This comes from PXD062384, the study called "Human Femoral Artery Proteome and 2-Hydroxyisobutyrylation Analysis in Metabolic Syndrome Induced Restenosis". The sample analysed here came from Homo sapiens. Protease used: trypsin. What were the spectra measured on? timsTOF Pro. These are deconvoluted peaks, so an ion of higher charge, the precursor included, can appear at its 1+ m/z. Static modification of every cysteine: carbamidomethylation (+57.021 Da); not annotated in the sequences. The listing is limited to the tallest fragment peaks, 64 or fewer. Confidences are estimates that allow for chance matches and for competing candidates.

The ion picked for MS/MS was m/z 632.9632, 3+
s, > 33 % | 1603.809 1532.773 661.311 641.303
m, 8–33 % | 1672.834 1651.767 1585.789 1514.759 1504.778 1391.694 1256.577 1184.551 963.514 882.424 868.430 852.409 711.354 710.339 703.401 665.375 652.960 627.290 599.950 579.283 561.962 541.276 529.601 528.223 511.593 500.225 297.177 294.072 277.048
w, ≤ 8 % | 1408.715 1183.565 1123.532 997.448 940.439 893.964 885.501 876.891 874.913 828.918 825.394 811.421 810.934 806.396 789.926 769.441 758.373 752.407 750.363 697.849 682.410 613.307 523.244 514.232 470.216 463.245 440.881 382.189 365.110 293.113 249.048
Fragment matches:
y2 294.07
y3 365.11
y9^2+ 523.24
y11 1256.58
b5 528.22
b6 641.30
b8 852.41
b9^2+ 470.22
b11 1183.57
b13^2+ 710.34
b14 1532.77
b15 1603.81
b16^2+ 882.42
y8-H2O 940.44
y9-H2O^2+ 514.23
b14-H2O 1514.76
b14-NH3^2+ 758.37
b15-H2O 1585.79
a5 500.23
a14 1504.78
p-NH3^3+ 627.29
internal-PFH 382.19
internal-PFHVLA 665.38
Top hit: FGGEHIPNSPFHVLACD - very strong
Calculated monoisotopic mass: 1895.8625 Da | Share of listed intensity explained: 52% | Cleavages seen: 9 of 16 | From protein: Filamin-C (FLNC, Q14315) | Precursor neutral mass: 1895.868 Da | Peptide ends: one end was not made by the enzyme | Residues the ladder does not order: F1-H5, P7-N8, P10-F11, H12-V13